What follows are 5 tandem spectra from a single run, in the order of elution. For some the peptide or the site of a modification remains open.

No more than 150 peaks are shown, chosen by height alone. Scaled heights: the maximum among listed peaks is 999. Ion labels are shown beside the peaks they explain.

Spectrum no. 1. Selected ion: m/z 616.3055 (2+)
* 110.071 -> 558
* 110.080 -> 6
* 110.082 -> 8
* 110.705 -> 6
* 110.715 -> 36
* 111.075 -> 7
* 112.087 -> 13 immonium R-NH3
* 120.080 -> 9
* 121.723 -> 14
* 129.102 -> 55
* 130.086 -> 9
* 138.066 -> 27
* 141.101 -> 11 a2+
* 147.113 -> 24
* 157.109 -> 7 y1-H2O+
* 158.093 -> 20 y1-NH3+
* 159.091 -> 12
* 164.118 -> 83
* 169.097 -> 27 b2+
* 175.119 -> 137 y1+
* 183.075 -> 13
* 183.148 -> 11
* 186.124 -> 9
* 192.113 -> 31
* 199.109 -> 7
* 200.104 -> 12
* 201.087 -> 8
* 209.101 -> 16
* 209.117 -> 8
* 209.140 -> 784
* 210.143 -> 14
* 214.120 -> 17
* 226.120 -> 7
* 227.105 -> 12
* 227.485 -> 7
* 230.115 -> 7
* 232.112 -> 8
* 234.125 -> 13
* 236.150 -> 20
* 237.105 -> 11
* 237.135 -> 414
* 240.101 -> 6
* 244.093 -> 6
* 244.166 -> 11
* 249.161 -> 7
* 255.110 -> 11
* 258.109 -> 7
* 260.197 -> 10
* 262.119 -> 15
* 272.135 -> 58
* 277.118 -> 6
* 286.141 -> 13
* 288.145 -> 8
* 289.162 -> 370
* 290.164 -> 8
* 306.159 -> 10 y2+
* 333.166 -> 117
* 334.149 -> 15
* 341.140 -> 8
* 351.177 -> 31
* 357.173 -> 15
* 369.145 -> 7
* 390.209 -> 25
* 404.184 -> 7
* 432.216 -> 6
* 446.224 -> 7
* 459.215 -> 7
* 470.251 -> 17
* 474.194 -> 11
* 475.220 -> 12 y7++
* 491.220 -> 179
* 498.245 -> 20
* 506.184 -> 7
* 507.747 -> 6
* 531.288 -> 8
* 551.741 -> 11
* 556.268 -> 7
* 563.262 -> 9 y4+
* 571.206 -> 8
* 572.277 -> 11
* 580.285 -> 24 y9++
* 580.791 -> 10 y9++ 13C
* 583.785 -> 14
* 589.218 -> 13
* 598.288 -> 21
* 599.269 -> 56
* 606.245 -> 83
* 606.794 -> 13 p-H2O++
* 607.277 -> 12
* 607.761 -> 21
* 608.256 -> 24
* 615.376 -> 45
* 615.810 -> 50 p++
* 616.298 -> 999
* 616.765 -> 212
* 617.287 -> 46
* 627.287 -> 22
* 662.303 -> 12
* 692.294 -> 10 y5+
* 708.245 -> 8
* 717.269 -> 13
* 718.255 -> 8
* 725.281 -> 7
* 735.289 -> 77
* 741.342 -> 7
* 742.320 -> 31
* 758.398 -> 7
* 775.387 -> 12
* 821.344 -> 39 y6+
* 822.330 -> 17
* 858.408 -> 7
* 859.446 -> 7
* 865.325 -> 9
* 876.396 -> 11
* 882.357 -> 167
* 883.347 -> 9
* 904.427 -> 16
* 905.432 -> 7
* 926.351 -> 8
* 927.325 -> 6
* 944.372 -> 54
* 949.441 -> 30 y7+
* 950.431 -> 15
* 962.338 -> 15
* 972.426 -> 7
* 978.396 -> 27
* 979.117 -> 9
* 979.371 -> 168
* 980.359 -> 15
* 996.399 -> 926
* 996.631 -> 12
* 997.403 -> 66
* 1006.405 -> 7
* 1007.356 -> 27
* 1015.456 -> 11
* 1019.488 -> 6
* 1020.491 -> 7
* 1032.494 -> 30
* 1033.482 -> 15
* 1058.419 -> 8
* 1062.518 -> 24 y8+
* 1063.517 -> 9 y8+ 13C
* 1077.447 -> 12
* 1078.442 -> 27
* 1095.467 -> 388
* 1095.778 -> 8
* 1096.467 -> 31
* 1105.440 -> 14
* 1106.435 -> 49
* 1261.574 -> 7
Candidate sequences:
1. APLKEEQEMR at M+1: 80%

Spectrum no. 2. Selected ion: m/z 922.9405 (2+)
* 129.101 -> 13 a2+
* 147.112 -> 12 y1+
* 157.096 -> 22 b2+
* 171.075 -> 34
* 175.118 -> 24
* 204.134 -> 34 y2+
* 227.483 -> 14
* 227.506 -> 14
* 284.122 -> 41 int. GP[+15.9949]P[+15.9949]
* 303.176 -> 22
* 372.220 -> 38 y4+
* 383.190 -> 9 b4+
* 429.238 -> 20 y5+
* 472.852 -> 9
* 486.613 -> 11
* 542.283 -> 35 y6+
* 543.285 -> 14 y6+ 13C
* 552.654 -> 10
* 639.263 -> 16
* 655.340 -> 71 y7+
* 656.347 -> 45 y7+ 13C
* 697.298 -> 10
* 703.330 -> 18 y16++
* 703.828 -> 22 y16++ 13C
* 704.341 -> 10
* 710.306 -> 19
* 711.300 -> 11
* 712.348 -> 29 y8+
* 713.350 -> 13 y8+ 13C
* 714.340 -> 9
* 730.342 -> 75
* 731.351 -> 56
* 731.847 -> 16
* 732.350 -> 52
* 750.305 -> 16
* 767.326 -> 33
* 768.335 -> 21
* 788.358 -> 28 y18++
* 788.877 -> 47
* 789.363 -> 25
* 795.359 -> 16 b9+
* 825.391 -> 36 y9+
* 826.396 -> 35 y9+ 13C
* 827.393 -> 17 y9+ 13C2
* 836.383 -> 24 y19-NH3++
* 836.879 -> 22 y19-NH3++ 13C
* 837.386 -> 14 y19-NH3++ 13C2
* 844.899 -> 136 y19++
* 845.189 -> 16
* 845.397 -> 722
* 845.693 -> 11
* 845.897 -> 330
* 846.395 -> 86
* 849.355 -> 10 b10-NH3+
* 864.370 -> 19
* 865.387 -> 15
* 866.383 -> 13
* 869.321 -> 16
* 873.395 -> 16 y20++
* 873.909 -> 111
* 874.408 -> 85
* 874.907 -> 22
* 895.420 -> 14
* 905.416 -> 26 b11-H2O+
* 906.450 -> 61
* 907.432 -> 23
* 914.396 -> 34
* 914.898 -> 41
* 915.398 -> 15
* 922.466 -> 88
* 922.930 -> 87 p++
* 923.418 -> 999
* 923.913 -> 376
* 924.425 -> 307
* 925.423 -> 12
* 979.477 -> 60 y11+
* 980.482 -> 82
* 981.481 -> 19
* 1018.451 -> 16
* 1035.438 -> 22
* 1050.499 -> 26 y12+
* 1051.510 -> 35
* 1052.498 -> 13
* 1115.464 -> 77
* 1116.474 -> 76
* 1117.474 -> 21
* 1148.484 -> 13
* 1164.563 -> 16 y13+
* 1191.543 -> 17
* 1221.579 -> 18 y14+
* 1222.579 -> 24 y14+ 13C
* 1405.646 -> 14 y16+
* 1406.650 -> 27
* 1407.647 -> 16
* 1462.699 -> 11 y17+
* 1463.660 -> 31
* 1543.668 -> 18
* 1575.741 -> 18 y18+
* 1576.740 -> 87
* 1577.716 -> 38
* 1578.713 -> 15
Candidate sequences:
1. VGP[+15.9949]P[+15.9949]GPSGNAGPP[+15.9949]GP[+15.9949]P[+15.9949]GPAGK: 75%

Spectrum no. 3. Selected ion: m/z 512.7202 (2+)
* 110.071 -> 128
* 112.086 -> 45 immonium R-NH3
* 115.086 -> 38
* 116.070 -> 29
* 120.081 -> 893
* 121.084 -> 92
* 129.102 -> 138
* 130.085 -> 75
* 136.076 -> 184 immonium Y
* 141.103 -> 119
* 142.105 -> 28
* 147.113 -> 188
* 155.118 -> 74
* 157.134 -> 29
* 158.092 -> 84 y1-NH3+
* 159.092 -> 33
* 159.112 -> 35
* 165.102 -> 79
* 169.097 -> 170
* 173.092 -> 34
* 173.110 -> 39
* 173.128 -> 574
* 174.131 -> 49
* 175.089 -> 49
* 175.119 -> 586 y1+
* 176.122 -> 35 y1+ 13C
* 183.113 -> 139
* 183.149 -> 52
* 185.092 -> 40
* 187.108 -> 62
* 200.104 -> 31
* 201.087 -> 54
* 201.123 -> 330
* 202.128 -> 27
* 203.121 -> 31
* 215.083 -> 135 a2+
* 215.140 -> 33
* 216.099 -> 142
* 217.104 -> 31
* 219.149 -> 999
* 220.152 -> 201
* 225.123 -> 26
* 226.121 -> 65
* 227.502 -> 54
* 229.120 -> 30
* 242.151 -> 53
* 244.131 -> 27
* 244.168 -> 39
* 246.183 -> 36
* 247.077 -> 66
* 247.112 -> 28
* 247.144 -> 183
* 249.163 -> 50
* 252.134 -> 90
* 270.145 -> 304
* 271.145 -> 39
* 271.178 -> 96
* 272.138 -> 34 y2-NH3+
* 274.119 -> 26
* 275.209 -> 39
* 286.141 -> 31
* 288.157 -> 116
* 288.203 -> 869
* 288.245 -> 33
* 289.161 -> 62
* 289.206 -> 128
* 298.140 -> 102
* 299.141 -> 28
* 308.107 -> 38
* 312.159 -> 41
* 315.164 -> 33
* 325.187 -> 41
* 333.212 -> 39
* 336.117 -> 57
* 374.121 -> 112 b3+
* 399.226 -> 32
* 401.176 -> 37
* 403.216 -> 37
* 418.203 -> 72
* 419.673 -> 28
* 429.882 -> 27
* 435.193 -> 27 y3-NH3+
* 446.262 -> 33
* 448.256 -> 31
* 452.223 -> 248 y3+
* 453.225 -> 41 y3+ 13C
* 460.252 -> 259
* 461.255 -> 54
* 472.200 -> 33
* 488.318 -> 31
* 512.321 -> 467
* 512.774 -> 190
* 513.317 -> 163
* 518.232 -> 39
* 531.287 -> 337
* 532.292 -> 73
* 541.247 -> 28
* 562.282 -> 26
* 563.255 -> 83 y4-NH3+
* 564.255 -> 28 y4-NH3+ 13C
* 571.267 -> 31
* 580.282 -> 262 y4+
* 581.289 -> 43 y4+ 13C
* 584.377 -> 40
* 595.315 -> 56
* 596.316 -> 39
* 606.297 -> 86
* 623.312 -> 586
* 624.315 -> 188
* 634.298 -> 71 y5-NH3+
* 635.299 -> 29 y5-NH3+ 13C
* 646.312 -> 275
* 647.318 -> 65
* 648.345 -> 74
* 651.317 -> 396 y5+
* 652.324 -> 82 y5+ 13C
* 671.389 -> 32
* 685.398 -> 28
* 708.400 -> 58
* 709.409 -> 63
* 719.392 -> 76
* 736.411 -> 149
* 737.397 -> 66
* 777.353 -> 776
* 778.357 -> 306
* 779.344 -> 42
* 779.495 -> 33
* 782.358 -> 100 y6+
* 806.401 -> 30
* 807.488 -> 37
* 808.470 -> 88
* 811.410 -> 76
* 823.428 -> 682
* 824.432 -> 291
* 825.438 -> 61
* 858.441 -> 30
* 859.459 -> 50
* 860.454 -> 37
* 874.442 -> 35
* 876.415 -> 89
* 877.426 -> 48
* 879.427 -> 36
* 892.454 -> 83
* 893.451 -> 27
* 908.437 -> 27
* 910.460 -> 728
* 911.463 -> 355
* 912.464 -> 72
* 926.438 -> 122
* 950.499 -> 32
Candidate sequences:
1. C[+39.9949]VMAQYNR: 75%

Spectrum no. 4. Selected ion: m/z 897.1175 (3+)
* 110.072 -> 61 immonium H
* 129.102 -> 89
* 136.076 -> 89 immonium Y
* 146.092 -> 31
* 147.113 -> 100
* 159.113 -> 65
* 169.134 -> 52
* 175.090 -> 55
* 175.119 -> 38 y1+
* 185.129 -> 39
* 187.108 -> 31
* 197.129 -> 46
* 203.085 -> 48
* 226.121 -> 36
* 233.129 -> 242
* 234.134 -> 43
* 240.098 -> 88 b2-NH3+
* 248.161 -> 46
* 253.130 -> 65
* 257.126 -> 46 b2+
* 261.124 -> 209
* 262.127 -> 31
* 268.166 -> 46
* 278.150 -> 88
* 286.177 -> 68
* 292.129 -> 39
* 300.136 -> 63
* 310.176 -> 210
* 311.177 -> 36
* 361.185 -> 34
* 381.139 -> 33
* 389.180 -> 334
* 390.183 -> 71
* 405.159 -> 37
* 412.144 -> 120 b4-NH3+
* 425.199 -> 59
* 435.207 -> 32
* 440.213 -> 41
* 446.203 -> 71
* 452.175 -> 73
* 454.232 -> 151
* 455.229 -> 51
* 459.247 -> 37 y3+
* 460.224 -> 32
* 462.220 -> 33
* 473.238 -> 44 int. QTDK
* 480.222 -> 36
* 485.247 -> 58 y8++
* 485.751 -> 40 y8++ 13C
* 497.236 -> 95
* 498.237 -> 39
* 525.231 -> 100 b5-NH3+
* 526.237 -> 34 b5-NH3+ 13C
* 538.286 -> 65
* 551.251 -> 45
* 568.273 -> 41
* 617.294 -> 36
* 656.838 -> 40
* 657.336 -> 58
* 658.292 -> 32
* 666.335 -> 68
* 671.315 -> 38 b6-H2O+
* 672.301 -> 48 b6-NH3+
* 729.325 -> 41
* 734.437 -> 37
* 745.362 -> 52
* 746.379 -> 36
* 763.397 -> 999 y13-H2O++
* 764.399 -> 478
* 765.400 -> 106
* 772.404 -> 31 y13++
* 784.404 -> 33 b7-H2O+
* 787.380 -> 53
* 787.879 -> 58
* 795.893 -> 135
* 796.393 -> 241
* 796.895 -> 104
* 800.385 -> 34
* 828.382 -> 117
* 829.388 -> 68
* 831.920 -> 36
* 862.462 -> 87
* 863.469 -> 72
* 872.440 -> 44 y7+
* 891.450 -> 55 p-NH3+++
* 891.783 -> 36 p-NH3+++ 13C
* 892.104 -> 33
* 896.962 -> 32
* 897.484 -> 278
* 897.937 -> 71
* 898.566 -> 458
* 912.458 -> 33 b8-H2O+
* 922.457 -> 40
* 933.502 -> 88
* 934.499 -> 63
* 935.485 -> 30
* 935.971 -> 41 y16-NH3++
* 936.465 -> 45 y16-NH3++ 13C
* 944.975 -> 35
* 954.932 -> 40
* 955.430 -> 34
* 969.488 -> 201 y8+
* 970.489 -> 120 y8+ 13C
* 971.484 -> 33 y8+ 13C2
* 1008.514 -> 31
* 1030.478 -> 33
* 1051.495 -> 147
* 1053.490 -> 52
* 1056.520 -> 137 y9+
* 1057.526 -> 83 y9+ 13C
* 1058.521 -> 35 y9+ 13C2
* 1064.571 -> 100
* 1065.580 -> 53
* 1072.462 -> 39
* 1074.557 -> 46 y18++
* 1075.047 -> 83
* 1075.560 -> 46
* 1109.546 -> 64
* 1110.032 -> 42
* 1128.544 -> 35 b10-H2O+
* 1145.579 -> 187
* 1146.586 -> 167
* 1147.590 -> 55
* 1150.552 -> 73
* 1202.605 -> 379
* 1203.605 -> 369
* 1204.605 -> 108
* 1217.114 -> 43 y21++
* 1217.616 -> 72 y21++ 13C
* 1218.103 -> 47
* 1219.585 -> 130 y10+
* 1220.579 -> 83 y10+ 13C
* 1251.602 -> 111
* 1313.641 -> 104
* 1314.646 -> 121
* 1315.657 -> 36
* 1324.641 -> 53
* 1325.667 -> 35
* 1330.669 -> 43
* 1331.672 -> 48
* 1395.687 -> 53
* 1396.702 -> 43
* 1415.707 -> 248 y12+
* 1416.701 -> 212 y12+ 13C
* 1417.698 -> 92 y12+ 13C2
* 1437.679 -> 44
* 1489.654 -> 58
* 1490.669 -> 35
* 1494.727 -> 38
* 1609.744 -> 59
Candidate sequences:
1. QQN[+0.9840]GIFIQTDKPVYSPGQEVHFR: 90%
Mods: deamidation on N3; Monoisotopic mass: 2688.3296 Da; Bonds covered: 10 of 22; Taxon: Bos taurus

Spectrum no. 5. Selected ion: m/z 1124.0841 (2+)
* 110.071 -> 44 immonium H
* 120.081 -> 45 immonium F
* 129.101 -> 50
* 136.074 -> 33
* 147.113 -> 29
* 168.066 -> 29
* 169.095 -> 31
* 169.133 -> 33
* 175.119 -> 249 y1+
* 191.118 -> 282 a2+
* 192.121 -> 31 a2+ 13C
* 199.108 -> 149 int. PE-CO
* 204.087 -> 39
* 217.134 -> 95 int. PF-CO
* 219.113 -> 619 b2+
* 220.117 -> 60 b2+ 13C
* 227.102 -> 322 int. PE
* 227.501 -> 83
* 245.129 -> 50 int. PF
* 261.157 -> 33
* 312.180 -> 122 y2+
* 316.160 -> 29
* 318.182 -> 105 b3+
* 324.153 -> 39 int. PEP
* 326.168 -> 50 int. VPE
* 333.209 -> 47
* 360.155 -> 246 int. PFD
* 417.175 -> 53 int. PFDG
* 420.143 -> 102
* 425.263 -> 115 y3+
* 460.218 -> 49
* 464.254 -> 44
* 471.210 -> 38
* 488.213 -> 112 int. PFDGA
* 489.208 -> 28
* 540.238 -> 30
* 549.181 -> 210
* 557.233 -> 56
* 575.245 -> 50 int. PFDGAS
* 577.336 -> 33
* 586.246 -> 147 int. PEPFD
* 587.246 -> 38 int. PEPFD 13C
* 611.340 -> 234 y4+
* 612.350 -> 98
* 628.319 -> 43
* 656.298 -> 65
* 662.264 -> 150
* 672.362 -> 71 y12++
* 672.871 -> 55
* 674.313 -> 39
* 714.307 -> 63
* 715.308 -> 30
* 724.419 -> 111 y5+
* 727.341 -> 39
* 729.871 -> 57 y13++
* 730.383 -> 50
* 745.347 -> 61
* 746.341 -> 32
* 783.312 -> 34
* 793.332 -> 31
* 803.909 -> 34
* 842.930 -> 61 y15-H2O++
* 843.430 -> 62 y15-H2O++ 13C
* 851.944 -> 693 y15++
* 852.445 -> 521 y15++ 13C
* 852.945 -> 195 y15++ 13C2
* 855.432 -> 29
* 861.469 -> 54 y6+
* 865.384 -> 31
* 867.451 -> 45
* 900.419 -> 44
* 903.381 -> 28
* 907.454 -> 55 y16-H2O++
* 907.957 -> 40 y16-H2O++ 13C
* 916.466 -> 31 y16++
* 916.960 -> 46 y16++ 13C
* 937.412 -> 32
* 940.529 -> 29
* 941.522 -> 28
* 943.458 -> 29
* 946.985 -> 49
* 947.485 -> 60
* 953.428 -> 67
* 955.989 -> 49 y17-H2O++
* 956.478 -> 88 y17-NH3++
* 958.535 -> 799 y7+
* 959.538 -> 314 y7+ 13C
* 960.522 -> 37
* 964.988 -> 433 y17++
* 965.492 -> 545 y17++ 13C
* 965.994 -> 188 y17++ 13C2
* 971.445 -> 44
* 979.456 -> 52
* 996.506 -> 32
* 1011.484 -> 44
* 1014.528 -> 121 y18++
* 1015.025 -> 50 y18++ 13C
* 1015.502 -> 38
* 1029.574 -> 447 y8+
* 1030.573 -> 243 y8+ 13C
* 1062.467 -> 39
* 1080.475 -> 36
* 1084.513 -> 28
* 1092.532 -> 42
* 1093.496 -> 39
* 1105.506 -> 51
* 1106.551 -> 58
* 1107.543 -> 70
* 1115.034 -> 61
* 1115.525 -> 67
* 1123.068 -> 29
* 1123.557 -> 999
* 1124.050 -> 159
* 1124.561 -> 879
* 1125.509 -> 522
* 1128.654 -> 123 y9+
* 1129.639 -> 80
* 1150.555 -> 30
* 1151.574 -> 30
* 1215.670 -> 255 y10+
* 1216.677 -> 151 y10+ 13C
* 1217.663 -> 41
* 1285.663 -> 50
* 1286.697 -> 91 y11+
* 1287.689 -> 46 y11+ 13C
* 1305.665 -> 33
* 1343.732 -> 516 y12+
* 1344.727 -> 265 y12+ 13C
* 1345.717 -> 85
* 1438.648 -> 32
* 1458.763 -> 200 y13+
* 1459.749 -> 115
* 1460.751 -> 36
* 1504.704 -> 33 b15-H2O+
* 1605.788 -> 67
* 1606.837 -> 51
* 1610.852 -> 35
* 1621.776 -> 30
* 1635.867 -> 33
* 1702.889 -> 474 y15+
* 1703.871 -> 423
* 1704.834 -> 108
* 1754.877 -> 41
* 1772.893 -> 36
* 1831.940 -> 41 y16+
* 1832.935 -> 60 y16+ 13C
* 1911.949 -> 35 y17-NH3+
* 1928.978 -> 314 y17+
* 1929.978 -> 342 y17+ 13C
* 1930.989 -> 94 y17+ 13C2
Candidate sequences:
1. AFVPEPFDGASVAPHLWLHR at M+1: 99%
Mods: none; Monoisotopic mass: 2245.1433 Da; Bonds covered: 17 of 19

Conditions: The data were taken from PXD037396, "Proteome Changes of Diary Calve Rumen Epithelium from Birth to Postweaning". The analysed material came from Bos taurus. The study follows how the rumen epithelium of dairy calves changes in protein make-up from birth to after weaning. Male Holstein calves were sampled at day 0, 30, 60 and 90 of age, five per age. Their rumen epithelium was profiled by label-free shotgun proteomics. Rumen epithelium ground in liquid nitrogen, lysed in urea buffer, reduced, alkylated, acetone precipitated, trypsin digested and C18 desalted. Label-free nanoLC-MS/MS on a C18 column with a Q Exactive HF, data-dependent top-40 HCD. Experimental condition: strain: Holstein; material: rumen epithelium. Cleaved with trypsin. Spectra were acquired by HCD fragmentation; the instrument was Q Exactive HF.